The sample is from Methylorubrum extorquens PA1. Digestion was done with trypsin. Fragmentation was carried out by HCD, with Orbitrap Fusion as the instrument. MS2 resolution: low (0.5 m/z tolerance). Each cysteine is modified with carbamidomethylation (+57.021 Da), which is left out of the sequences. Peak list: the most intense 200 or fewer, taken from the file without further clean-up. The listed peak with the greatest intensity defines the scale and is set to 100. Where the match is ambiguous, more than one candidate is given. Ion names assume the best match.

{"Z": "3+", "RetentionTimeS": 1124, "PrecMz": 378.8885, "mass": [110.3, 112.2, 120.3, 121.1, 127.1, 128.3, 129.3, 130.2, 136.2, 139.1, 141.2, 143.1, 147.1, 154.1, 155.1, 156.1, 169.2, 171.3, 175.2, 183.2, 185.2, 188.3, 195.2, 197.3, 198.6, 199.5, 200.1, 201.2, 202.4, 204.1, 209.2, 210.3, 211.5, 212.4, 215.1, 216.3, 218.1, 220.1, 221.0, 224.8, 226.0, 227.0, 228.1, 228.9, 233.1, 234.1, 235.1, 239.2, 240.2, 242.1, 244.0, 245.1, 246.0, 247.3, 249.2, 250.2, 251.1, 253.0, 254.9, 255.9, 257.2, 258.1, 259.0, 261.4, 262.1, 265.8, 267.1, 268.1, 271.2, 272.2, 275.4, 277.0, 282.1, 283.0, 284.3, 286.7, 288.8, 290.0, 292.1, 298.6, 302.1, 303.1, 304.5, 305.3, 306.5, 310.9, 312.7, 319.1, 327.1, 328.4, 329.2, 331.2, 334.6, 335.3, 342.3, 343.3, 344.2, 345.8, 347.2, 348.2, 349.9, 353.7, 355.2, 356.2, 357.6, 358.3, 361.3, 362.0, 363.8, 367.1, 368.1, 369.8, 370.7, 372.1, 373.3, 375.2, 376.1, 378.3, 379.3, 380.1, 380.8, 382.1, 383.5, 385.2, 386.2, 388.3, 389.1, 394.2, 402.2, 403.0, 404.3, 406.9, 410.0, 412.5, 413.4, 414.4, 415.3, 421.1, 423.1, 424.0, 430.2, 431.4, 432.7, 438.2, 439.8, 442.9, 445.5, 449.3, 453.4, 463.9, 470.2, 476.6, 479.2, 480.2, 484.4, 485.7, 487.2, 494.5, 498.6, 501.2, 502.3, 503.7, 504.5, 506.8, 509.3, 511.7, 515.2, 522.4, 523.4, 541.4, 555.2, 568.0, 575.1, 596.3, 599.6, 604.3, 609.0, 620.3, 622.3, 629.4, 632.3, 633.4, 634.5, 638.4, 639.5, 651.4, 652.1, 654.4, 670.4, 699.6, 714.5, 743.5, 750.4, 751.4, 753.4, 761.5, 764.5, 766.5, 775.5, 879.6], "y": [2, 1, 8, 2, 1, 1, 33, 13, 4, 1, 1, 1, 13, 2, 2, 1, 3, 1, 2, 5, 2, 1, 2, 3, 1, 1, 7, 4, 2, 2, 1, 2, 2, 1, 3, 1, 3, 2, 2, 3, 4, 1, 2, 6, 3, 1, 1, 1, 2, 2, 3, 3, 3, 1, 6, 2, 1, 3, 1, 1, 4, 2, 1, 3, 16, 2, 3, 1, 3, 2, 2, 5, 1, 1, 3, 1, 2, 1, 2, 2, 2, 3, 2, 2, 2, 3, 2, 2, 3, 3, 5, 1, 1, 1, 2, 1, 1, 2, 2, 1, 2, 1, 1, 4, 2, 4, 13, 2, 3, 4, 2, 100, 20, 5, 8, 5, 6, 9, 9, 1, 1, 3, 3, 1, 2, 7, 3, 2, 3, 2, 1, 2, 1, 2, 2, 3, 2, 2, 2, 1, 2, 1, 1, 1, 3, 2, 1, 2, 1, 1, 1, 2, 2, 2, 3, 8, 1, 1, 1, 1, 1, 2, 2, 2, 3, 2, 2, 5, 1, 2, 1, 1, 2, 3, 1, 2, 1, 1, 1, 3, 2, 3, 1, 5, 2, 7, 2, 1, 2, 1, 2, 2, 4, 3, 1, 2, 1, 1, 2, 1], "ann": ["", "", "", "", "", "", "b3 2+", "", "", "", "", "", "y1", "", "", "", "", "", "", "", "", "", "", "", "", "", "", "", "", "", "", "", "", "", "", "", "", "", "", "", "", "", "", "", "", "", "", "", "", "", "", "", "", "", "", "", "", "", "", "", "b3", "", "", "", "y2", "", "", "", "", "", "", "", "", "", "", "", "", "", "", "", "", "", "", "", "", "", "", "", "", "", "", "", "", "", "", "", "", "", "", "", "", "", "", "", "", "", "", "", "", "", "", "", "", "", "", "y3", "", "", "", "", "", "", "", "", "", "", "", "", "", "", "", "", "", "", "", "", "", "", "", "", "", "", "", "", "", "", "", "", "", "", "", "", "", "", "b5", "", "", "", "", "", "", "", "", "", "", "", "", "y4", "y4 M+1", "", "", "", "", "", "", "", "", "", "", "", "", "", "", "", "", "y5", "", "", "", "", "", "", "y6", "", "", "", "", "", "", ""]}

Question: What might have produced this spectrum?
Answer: {"KGAKVEFLDK": "99%"}

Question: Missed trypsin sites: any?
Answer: The count is 2, after K1 and K4.

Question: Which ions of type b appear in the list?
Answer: b3 and b5.

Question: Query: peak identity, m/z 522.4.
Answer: For m/z 522.4, the assignment is y4: the last 4 residues (FLDK), charge 1+.

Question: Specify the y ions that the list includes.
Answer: y1, y2, y3, y4, y5 and y6.